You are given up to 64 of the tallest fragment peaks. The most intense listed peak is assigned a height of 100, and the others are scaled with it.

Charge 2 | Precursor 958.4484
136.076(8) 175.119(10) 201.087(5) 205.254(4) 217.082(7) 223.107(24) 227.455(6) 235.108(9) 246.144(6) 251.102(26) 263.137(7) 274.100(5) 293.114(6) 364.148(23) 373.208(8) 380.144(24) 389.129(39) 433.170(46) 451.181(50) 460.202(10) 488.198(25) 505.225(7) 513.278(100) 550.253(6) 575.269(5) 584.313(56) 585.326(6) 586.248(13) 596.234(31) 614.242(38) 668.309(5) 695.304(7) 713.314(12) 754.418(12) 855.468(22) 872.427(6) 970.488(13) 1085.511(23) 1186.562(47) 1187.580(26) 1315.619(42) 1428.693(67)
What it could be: {"DTDGVLETDDTGIAPGSPR": 0.99}
Mods: none
Elemental formula: C78H126N22O34
Explained intensity: 54%
Bonds covered: 12 of 18
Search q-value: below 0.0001
Protein match: Receptor-type tyrosine-protein phosphatase zeta (Ptprz1, B9EKR1)
Taxon: Mus musculus
Annotation: y5 at 513.278, y14 at 1428.693, y6 at 584.313, y12 at 1186.562, y13 at 1315.619, b4 at 389.129, b5 at 488.198, y11 at 1085.511, y9 at 855.468, y10 at 970.488, y8 at 754.418, a5 at 460.202, y1 at 175.119, b2 at 217.082, internal TDG at 274.100

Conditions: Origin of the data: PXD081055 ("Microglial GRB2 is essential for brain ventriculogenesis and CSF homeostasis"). Species of origin: Mus musculus. Experimental condition: material: whole brain; genotype: microglia-specific Grb2 knockout (Cx3cr1-Cre Grb2 fl/fl); health: hydrocephalus. Proteins were proteolysed with trypsin. The mass spectrometer used was Q Exactive Plus, with HCD as the fragmentation method.